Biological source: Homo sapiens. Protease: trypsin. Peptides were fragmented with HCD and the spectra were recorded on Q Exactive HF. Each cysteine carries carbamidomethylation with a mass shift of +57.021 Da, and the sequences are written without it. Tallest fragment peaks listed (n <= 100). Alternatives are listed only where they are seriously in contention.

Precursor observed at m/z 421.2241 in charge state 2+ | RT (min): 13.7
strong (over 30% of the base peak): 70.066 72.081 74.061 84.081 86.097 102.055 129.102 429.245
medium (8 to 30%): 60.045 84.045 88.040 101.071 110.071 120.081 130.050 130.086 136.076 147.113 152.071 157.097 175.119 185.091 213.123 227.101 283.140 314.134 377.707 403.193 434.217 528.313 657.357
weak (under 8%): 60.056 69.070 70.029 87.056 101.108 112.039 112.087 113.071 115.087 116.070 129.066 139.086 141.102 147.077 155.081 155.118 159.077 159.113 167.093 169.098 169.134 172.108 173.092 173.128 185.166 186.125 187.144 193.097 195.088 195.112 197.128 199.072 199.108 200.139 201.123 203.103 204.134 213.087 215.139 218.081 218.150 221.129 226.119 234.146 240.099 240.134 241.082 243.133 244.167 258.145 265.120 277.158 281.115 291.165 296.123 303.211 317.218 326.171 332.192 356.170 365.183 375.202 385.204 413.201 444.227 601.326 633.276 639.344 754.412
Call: SPEVPGQK (high)
Explained intensity: 56%
Bonds covered: 6 of 7
From protein: Microtubule-associated protein 1B (MAP1B, P46821)
Protein positions: 91-98
Observed mass: 840.434 Da
Termini: one end was not made by the enzyme
Ions assigned: 147.113 y1; 332.192 y3; 429.245 y4; 528.313 y5; 657.357 y6; 754.412 y7; 377.707 y7++; 185.091 b2; 314.134 b3; 413.201 b4; 129.102 y1-H2O; 130.086 y1-NH3; 258.145 y2-NH3; 639.344 y6-H2O; 296.123 b3-H2O; 60.045 a1; 157.097 a2; 283.140 int(PGQ); 326.171 int(PEV); 70.066 immonium P; 72.081 immonium V; 84.045 immonium E-H2O; 84.081 immonium K-NH3; 101.071 immonium Q; 101.108 immonium K; 102.055 immonium E